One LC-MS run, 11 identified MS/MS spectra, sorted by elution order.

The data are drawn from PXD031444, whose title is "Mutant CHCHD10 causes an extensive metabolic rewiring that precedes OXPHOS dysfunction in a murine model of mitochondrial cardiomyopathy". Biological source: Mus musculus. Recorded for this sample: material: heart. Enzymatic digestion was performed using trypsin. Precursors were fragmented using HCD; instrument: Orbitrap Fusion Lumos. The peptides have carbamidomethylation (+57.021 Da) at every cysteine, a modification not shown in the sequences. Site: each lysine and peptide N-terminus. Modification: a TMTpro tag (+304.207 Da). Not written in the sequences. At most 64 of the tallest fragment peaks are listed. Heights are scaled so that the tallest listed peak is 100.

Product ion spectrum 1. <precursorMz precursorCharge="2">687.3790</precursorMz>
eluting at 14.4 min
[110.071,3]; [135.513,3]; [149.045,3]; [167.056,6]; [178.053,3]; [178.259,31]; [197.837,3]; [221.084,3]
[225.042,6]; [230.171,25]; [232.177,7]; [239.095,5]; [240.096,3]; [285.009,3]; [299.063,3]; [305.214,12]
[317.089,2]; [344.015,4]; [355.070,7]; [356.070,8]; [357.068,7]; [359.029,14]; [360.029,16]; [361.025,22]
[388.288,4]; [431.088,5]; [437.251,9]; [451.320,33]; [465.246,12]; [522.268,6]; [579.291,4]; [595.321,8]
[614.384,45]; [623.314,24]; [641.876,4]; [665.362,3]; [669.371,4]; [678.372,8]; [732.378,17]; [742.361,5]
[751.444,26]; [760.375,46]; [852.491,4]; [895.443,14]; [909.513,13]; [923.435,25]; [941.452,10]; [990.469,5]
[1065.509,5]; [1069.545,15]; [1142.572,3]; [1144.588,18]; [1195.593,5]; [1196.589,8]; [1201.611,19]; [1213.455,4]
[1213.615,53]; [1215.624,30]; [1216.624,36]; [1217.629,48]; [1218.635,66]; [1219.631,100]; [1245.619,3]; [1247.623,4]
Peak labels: 451.32 [y1], 852.49 [y5], 909.51 [y6], 465.25 [b1], 522.27 [b2], 579.29 [b3], 923.44 [b6], 437.25 [a1], 895.44 [a6], 678.37 [precursor-H2O²⁺], 305.21 [whole tag]
Candidate: CGGWSAK (prob. 0.90)

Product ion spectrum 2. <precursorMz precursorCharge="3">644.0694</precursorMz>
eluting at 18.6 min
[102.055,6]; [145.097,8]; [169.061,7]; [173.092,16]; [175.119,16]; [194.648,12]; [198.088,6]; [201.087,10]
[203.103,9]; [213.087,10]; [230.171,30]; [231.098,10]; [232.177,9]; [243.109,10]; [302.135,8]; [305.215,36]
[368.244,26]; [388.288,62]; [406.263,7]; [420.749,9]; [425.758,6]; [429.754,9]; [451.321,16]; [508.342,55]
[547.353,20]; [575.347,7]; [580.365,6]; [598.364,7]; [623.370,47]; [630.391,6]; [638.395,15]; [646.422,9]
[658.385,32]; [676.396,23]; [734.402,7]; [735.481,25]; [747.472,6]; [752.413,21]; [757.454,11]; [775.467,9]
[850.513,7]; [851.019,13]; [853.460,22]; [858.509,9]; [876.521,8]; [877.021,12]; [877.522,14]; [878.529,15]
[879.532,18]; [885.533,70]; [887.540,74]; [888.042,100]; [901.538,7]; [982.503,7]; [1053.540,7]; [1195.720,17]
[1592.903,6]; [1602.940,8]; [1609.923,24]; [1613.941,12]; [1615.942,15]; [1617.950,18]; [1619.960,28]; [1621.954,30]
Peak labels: 175.12 [y1], 735.48 [y3], 368.24 [y3²⁺], 850.51 [y4], 425.76 [y4²⁺], 406.26 [b1], 1195.72 [b5], 598.36 [b5²⁺], 638.40 [precursor-NH3³⁺], 102.06 [imm. E], 305.22 [whole tag]
Candidate: TIKEDQKR (prob. 0.90)

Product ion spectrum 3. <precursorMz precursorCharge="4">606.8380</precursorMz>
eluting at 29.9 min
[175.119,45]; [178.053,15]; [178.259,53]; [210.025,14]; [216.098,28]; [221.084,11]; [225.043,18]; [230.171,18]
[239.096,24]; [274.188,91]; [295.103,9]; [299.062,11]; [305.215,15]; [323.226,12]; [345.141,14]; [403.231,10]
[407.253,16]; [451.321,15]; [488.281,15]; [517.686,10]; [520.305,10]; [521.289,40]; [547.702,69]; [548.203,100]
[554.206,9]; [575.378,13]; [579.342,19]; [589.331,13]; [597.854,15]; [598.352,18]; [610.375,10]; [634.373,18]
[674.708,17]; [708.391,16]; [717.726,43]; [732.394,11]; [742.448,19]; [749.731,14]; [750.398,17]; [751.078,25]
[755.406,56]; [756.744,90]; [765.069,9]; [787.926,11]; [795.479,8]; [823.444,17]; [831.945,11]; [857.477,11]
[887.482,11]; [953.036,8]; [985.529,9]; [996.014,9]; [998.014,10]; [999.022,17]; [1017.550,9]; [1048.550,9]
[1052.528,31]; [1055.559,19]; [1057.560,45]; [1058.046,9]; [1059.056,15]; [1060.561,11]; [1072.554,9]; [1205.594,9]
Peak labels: 175.12 [y1], 274.19 [y2], 403.23 [y3], 610.38 [y7²⁺], 407.25 [y7³⁺], 488.28 [y9³⁺], 521.29 [b2], 634.37 [b3], 1205.59 [b8], 674.71 [b12³⁺], 717.73 [b13³⁺], 787.93 [y10-NH3²⁺], 823.44 [y11-NH3²⁺], 887.48 [y12-NH3²⁺], 1072.55 [b7-H2O], 305.22 [whole tag]
Candidate: SEIQAEQDRKVEEVR (prob. 0.99)

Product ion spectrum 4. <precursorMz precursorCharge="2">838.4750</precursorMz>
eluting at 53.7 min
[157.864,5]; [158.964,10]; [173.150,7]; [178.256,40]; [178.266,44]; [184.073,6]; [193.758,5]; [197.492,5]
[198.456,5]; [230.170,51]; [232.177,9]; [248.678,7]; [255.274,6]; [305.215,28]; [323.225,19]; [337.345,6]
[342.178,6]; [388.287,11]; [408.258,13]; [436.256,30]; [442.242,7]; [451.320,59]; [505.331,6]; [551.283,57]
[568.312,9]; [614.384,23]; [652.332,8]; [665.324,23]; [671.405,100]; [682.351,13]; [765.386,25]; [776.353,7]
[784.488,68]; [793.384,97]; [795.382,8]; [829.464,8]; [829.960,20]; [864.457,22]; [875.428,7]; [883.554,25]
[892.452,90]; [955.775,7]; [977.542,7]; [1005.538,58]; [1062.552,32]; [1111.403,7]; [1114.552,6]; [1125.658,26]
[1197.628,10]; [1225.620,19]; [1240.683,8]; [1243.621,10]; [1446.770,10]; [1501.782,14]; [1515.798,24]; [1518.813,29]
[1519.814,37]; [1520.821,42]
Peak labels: 451.32 [y1], 614.38 [y2], 671.41 [y3], 784.49 [y4], 883.55 [y5], 1125.66 [y7], 1240.68 [y8], 436.26 [b1], 551.28 [b2], 665.32 [b3], 793.38 [b4], 892.45 [b5], 1005.54 [b6], 1062.55 [b7], 1225.62 [b8], 776.35 [b4-NH3], 875.43 [b5-NH3], 408.26 [a1], 765.39 [a4], 864.46 [a5], 977.54 [a6], 1197.63 [a8], 829.46 [precursor-H2O²⁺], 829.96 [precursor-NH3²⁺], 342.18 [int. NQV], 305.22 [whole tag]
Candidate: MDNQVLGYK (prob. 0.99)

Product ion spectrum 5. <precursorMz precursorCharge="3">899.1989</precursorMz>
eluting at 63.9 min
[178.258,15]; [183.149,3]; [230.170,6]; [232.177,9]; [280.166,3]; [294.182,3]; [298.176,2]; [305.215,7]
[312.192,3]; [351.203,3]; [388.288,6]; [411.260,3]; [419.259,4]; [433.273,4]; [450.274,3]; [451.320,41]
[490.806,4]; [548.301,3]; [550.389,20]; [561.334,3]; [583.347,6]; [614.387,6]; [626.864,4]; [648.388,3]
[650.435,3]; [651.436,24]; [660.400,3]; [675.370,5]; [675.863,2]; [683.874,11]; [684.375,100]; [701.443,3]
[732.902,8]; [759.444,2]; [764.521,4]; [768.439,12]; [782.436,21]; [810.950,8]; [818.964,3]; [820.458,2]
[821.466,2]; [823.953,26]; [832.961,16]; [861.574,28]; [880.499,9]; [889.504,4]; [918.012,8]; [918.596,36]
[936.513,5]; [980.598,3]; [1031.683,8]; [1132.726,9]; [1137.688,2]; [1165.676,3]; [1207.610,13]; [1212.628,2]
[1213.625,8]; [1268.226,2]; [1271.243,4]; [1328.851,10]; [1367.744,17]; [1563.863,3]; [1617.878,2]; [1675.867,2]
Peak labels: 451.32 [y1], 550.39 [y2], 651.44 [y3], 764.52 [y4], 861.57 [y5], 918.60 [y6], 1031.68 [y7], 1132.73 [y8], 1328.85 [y10], 419.26 [b1], 548.30 [b2], 980.60 [b3], 490.81 [b3²⁺], 1165.68 [b5], 583.35 [b5²⁺], 626.86 [b6²⁺], 1367.74 [b7], 684.38 [b7²⁺], 732.90 [b8²⁺], 1563.86 [b9], 782.44 [b9²⁺], 832.96 [b10²⁺], 889.50 [b11²⁺], 918.01 [b12²⁺], 821.47 [y13-NH3²⁺], 675.37 [b7-H2O²⁺], 675.86 [b7-NH3²⁺], 823.95 [b10-H2O²⁺], 880.50 [b11-H2O²⁺], 1137.69 [a5], 280.17 [int. PVT-H2O], 294.18 [int. PLT-H2O], 298.18 [int. PVT], 312.19 [int. PLT], 411.26 [int. PVTI], 305.22 [whole tag]
Candidate: NEKGQSDPVTIGPLTVK (prob. 0.99)

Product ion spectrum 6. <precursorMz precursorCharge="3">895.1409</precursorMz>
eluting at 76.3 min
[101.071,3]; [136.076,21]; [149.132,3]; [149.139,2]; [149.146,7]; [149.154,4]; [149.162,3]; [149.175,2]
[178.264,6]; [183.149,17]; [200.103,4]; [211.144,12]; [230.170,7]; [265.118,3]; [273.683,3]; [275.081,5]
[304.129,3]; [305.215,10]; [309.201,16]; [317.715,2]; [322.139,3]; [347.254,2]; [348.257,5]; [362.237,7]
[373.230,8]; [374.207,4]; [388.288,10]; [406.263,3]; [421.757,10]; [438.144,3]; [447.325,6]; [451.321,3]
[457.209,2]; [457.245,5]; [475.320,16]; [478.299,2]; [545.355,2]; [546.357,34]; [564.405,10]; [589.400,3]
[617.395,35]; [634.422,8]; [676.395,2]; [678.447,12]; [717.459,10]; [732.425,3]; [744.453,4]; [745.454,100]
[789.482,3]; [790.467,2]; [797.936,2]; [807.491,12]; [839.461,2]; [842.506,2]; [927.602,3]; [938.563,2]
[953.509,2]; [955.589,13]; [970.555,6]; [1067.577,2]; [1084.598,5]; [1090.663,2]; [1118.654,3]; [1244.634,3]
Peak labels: 564.41 [y2], 678.45 [y3], 807.49 [y4], 970.56 [y5], 1084.60 [y6], 1244.63 [y7], 362.24 [b1], 475.32 [b2], 546.36 [b3], 617.40 [b4], 745.45 [b5], 842.51 [b6], 955.59 [b7], 1118.65 [b8], 789.48 [y4-H2O], 790.47 [y4-NH3], 1067.58 [y6-NH3], 938.56 [b7-NH3], 447.33 [a2], 589.40 [a4], 717.46 [a5], 927.60 [a7], 1090.66 [a8], 183.15 [int. PL-CO], 200.10 [int. AQ], 211.14 [int. PL], 265.12 [int. YT], 275.08 [int. CN], 304.13 [int. YTG-H2O], 322.14 [int. YTG], 374.21 [int. PLY], 438.14 [int. YCN], 676.40 [int. ENK], 839.46 [int. YENK], 101.07 [imm. Q], 136.08 [imm. Y], 305.22 [whole tag]
Candidate: GIAAQPLYTGYCNYENKI (prob. 0.99)

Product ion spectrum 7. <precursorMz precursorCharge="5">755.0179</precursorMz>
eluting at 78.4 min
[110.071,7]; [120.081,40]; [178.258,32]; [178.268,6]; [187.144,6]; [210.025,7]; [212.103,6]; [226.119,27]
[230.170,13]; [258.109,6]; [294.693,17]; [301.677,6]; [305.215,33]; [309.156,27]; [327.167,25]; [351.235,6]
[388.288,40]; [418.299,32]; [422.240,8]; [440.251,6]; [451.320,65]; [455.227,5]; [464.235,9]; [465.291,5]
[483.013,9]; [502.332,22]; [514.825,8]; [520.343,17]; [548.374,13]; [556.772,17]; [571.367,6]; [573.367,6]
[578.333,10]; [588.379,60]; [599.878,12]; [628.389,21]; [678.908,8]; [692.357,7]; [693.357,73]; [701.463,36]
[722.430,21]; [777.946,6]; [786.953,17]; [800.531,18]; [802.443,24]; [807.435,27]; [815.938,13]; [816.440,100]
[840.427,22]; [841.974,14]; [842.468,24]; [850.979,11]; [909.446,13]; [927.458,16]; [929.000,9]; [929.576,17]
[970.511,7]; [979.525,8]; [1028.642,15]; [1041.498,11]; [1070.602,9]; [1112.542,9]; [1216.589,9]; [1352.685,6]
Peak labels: 451.32 [y1], 588.38 [y2], 294.69 [y2²⁺], 701.46 [y3], 351.24 [y3²⁺], 800.53 [y4], 929.58 [y5], 465.29 [y5²⁺], 1028.64 [y6], 514.83 [y6²⁺], 571.37 [y7²⁺], 599.88 [y8²⁺], 628.39 [y9²⁺], 678.91 [y10²⁺], 722.43 [y11²⁺], 786.95 [y12²⁺], 850.98 [y13²⁺], 1070.60 [y17²⁺], 418.30 [b1], 578.33 [b2], 693.36 [b3], 840.43 [b4], 927.46 [b5], 1041.50 [b6], 1112.54 [b7], 816.44 [b9²⁺], 929.00 [b11²⁺], 979.53 [b12²⁺], 777.95 [y12-H2O²⁺], 841.97 [y13-H2O²⁺], 842.47 [y13-NH3²⁺], 909.45 [b5-H2O], 807.44 [b9-H2O²⁺], 970.51 [b12-H2O²⁺], 226.12 [int. PQ], 258.11 [int. QE], 309.16 [int. PQT-H2O], 327.17 [int. PQT], 440.25 [int. PQTI], 502.33 [int. SK-H2O], 520.34 [int. SK], 110.07 [imm. H], 120.08 [imm. F], 305.22 [whole tag]
Candidate: ICDFSNASKPQTIQESTGGIVEVLHK (prob. 0.99)

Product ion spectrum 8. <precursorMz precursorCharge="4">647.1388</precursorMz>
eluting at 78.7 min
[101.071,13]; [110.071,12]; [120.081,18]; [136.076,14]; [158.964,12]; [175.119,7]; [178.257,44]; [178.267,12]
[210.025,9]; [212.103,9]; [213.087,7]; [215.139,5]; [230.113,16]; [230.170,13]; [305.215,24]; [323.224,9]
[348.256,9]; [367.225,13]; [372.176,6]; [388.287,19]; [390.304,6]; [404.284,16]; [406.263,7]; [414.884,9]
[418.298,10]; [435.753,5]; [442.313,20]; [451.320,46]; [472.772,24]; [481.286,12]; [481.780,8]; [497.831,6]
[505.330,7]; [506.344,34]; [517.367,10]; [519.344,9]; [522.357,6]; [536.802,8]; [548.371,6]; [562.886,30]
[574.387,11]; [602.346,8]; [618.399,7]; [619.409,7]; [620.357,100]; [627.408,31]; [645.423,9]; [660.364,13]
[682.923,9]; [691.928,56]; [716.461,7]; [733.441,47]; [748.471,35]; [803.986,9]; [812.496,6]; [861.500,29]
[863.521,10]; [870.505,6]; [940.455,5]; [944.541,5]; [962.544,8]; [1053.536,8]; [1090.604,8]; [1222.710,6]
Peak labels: 451.32 [y1], 442.31 [y2²⁺], 506.34 [y3²⁺], 562.89 [y4²⁺], 627.41 [y5²⁺], 691.93 [y6²⁺], 748.47 [y7²⁺], 812.50 [y8²⁺], 404.28 [b1], 505.33 [b2], 620.36 [b3], 733.44 [b4], 861.50 [b5], 962.54 [b6], 1090.60 [b7], 497.83 [y3-NH3²⁺], 618.40 [y5-H2O²⁺], 682.92 [y6-H2O²⁺], 803.99 [y8-NH3²⁺], 602.35 [b3-H2O], 944.54 [b6-H2O], 212.10 [int. QT-H2O], 230.11 [int. QT], 372.18 [int. LEE], 101.07 [imm. Q], 305.22 [whole tag]
Candidate: VTDLQTQLEELQKK (prob. 0.99)

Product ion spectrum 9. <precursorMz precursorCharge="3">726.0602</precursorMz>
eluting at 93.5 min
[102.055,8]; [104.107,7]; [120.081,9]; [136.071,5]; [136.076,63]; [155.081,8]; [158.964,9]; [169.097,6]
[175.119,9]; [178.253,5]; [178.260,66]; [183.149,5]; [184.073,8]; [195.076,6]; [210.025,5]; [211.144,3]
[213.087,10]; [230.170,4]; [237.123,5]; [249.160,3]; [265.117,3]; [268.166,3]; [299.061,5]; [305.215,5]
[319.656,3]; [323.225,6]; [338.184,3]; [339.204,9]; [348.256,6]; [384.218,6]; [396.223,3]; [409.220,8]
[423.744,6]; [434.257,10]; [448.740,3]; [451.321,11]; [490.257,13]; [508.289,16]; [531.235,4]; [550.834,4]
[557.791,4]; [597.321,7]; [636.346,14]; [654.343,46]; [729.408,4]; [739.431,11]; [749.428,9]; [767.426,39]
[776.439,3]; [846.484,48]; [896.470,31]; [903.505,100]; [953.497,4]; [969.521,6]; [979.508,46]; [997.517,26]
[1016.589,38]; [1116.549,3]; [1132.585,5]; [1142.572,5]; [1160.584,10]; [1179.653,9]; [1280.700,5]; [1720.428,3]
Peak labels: 175.12 [y1], 338.18 [y2], 409.22 [y3], 508.29 [y4], 636.35 [y5], 749.43 [y6], 846.48 [y7], 423.74 [y7²⁺], 903.51 [y8], 1016.59 [y9], 1179.65 [y10], 1280.70 [y11], 434.26 [b1], 597.32 [b2], 654.34 [b3], 767.43 [b4], 896.47 [b5], 997.52 [b6], 1160.58 [b7], 979.51 [b6-H2O], 1142.57 [b7-H2O], 739.43 [a4], 969.52 [a6], 1132.59 [a7], 155.08 [int. GP], 183.15 [int. PL-CO], 211.14 [int. PL], 237.12 [int. TY-CO], 265.12 [int. TY], 268.17 [int. LGP], 339.20 [int. PLQ], 396.22 [int. GPLQ], 102.06 [imm. E], 136.08 [imm. Y], 305.22 [whole tag]
Candidate: EYGLETYLGPLQVAYR (prob. 0.99)

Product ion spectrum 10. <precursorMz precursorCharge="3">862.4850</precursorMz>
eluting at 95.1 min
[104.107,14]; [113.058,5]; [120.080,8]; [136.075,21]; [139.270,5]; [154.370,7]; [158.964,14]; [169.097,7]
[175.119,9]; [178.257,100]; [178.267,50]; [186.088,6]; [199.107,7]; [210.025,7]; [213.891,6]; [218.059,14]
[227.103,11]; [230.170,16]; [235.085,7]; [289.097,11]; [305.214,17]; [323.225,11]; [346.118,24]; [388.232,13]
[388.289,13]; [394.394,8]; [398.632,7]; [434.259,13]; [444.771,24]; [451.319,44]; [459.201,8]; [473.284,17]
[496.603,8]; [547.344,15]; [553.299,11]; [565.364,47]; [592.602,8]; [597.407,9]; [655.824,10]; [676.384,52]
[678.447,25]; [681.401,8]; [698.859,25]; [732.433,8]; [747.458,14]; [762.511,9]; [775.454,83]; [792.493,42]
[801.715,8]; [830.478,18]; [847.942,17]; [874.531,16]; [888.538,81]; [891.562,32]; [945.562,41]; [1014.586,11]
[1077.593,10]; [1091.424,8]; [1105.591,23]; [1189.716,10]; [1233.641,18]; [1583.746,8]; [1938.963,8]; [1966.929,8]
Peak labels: 451.32 [y1], 565.36 [y2], 678.45 [y3], 792.49 [y4], 891.56 [y5], 1189.72 [y8], 434.26 [b1], 547.34 [b2], 676.38 [b3], 775.45 [b4], 888.54 [b5], 945.56 [b6], 1105.59 [b7], 1233.64 [b8], 388.23 [y4-NH3²⁺], 874.53 [y5-NH3], 747.46 [a4], 1077.59 [a7], 186.09 [int. AN], 218.06 [int. GC], 289.10 [int. CQ], 346.12 [int. GCQ], 459.20 [int. LGCQ], 136.08 [imm. Y], 305.21 [whole tag]
Candidate: ELEVLGCQYANIVNLNK (prob. 0.99)

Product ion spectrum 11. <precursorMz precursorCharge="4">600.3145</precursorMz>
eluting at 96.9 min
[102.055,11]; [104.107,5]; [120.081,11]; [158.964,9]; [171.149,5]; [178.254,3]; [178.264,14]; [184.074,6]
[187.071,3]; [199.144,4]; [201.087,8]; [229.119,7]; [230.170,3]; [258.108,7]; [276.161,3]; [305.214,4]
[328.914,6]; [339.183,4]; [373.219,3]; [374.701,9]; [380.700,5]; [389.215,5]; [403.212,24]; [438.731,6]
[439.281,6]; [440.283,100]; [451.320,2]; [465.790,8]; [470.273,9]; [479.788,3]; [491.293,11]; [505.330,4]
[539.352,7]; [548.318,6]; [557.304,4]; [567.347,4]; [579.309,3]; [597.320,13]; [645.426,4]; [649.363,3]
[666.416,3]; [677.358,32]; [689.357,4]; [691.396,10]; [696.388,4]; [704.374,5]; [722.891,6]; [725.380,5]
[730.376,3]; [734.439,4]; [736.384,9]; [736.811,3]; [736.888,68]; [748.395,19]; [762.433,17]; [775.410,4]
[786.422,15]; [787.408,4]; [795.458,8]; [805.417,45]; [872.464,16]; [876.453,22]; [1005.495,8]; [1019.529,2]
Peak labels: 373.22 [y3], 470.27 [y4], 557.30 [y5], 704.37 [y6], 775.41 [y7], 872.46 [y8], 1019.53 [y9], 505.33 [b2], 691.40 [b4], 762.43 [b5], 734.44 [a5], 102.06 [imm. E], 120.08 [imm. F], 305.21 [whole tag]
Candidate: TVEGALEGFGNFPAFSPPTR (prob. 0.90)